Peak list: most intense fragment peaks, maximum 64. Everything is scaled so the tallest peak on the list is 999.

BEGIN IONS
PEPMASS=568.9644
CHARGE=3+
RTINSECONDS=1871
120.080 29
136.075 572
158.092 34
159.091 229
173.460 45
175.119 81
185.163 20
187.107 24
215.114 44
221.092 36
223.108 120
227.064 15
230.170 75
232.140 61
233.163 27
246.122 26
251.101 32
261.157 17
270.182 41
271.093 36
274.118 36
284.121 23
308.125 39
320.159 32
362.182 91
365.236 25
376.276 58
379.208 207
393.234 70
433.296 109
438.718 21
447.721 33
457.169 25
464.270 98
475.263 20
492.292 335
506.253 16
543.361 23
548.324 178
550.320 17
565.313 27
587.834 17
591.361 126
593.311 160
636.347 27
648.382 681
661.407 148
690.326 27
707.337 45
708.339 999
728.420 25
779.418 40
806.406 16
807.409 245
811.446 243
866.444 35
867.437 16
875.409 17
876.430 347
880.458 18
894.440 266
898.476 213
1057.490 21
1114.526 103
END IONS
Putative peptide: (tmt)-YAEDVSYGVIFGR [firm]
Chemical formula: C76[13C]4H118N17[15N]O23
Share of listed intensity explained: 81%
Bond coverage: 12 of 12
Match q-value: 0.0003
Measured neutral mass: 1703.871 Da
Stretches of unproven order: none
Annotated peaks: y1 = 175.119 | y2 = 232.140 | y3 = 379.208 | y4 = 492.292 | y5 = 591.361 | y6 = 648.382 | y7 = 811.446 | y8 = 898.476 | b1 = 393.234 | b2 = 464.270 | b3 = 593.311 | b4 = 708.339 | b5 = 807.409 | b6 = 894.440 | b8 = 1114.526 | y1-17 = 158.092 | y2-17 = 215.114 | y3-17 = 362.182 | y4-17 = 475.263 | b4-18 = 690.326 | b6-18 = 876.430 | a1 = 365.236 | a3 = 565.313 | a5 = 779.418 | a6 = 866.444 | internal VS = 187.107 | internal YG = 221.092 | internal SY-28 = 223.108 | internal SY = 251.101 | internal GVI = 270.182 | internal SYG = 308.125 | internal YGV = 320.159 | Imm-F = 120.080 | Imm-Y = 136.075 | whole tag = 230.170

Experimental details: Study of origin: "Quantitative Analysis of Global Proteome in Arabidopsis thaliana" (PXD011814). Sample organism: Arabidopsis thaliana. Experimental condition: material: seedling. The peptides result from digestion with trypsin. Acquisition details: instrument Q Exactive, fragmentation HCD.